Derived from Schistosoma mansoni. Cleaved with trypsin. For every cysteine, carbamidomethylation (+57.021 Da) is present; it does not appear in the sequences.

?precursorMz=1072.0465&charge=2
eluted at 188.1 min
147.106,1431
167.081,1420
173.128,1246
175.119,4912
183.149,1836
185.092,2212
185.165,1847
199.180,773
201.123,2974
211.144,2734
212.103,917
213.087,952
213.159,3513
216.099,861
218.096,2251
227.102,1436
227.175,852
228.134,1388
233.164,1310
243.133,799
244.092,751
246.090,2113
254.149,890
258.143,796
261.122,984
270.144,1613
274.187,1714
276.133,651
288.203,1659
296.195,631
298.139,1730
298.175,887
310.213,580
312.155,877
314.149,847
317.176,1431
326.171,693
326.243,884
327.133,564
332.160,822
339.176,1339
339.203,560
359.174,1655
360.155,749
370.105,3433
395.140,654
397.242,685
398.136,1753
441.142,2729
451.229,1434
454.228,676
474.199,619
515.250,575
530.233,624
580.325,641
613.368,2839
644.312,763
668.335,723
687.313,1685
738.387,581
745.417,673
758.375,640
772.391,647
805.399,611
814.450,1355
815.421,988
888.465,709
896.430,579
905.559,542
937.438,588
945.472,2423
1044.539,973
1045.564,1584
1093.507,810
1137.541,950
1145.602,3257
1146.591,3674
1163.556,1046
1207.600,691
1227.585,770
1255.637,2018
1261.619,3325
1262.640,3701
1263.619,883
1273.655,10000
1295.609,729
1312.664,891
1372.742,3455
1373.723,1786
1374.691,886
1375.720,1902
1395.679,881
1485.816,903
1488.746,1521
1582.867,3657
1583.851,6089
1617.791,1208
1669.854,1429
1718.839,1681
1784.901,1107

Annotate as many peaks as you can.
y1 = 175.119; y2 = 288.203; y5 = 613.368; y7 = 814.450; y8 = 945.472; y10 = 1145.602; y11 = 1273.655; y12 = 1372.742; y13 = 1485.816; y14 = 1582.867; y16 = 1784.901; b2 = 246.090; b3 = 359.174; b4 = 474.199; y11-H2O = 1255.637; a2 = 218.096; internal SPL = 298.175; internal PLV = 310.213; internal PEV = 326.171; internal SPLV = 397.242

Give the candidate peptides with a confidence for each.
NMLDSPLVQSLMSNPEVIR (0.99)

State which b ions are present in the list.
b2, b3 and b4.